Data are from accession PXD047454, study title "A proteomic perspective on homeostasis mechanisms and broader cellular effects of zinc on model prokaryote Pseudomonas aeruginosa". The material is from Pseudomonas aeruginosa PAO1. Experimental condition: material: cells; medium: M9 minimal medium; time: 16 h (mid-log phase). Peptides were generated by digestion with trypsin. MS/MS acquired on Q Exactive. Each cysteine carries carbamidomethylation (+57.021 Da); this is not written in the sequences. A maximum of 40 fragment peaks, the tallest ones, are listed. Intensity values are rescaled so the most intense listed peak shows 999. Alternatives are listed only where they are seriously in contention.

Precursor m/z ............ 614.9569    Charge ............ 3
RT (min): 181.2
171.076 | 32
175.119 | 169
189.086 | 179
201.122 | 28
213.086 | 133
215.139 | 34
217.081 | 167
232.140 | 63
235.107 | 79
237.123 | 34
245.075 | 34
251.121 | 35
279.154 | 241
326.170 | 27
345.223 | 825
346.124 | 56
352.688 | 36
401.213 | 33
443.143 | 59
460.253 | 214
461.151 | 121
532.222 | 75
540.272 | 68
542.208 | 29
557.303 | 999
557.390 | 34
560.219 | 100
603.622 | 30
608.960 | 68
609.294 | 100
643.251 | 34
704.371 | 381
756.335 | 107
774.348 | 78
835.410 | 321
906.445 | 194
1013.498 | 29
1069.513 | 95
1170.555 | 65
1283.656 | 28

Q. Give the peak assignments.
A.
175.119	y(1)
232.140	y(2)
345.223	y(3)
460.253	y(4)
557.303	y(5)
279.154	y(5)++
704.371	y(6)
352.688	y(6)++
835.410	y(7)
906.445	y(8)
1069.513	y(9)
1170.555	y(10)
1283.656	y(11)
217.081	b(2)
346.124	b(3)
461.151	b(4)
560.219	b(5)
774.348	b(7)
540.272	y(5)-NH3
443.143	b(4)-H2O
542.208	b(5)-H2O
756.335	b(7)-H2O
189.086	a(2)
532.222	a(5)
608.960	prec-H2O+++
213.086	internal-PD
215.139	internal-LT
235.107	internal-YA
245.075	internal-ED
326.170	internal-PDI
609.294	prec-H2O+++ 13C

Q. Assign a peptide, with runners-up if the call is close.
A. {"SEEDVLTYAMFPDIGR": "very high"}

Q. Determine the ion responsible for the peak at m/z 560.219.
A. The ion observed at m/z 560.219 is b(5). It represents the first 5 residues (SEEDV), charge 1+.